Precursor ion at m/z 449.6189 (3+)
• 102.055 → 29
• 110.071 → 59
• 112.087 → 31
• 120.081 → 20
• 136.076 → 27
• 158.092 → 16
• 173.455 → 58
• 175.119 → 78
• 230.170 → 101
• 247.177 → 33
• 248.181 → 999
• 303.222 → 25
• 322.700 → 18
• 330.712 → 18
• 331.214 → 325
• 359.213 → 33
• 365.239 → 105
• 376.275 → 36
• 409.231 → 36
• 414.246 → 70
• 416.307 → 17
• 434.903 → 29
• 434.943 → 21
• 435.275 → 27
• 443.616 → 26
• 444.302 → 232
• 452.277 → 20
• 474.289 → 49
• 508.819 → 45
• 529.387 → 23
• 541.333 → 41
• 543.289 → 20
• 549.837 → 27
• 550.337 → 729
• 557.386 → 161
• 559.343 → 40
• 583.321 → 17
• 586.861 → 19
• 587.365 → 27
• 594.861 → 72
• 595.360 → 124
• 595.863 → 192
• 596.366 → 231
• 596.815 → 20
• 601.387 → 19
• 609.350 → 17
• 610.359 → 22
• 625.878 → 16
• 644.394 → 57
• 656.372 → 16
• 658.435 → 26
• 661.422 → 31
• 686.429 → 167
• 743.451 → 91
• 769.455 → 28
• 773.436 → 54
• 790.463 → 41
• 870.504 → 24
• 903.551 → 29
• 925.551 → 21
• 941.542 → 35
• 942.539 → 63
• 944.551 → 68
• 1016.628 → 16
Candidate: (tmt)-TLIEK(tmt)ER
Chance of being right: 98%
Not ruled out: none found
Mass error: +1.0 ppm
Explained intensity: 30%
Bonds covered: 5 of 6
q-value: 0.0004
Protein: Tyrosine-protein kinase JAK1 (JAK1, P23458)
Location: 798-804
Species: Homo sapiens
Neutral mass: 1345.835 Da
Peak assignments:
• 102.055 → 29 = immonium E
• 110.071 → 59 = n/a
• 112.087 → 31 = immonium R-NH3
• 120.081 → 20 = n/a
• 136.076 → 27 = n/a
• 158.092 → 16 = y1-NH3+
• 173.455 → 58 = n/a
• 175.119 → 78 = y1+
• 230.170 → 101 = intact tag
• 247.177 → 33 = n/a
• 248.181 → 999 = n/a
• 303.222 → 25 = a1+
• 322.700 → 18 = y3-NH3++
• 330.712 → 18 = n/a
• 331.214 → 325 = b1+
• 359.213 → 33 = n/a
• 365.239 → 105 = n/a
• 376.275 → 36 = n/a
• 409.231 → 36 = n/a
• 414.246 → 70 = n/a
• 416.307 → 17 = a2+
• 434.903 → 29 = n/a
• 434.943 → 21 = n/a
• 435.275 → 27 = n/a
• 443.616 → 26 = p-H2O+++
• 444.302 → 232 = b2+
• 452.277 → 20 = y5++
• 474.289 → 49 = n/a
• 508.819 → 45 = y6++
• 529.387 → 23 = a3+
• 541.333 → 41 = n/a
• 543.289 → 20 = n/a
• 549.837 → 27 = n/a
• 550.337 → 729 = n/a
• 557.386 → 161 = b3+
• 559.343 → 40 = n/a
• 583.321 → 17 = n/a
• 586.861 → 19 = n/a
• 587.365 → 27 = n/a
• 594.861 → 72 = n/a
• 595.360 → 124 = n/a
• 595.863 → 192 = n/a
• 596.366 → 231 = n/a
• 596.815 → 20 = n/a
• 601.387 → 19 = n/a
• 609.350 → 17 = n/a
• 610.359 → 22 = n/a
• 625.878 → 16 = n/a
• 644.394 → 57 = y3-NH3+
• 656.372 → 16 = n/a
• 658.435 → 26 = a4+
• 661.422 → 31 = y3+
• 686.429 → 167 = b4+
• 743.451 → 91 = n/a
• 769.455 → 28 = n/a
• 773.436 → 54 = y4-NH3+
• 790.463 → 41 = y4+
• 870.504 → 24 = n/a
• 903.551 → 29 = y5+
• 925.551 → 21 = n/a
• 941.542 → 35 = n/a
• 942.539 → 63 = n/a
• 944.551 → 68 = n/a
• 1016.628 → 16 = y6+

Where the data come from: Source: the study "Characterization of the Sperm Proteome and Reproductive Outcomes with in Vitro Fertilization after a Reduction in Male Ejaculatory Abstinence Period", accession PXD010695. Taxonomy: Homo sapiens. Sample conditions: material: sperm from semen; clinical group: normal. The sample was digested using trypsin. The instrument was Orbitrap Fusion, and the fragmentation method was HCD.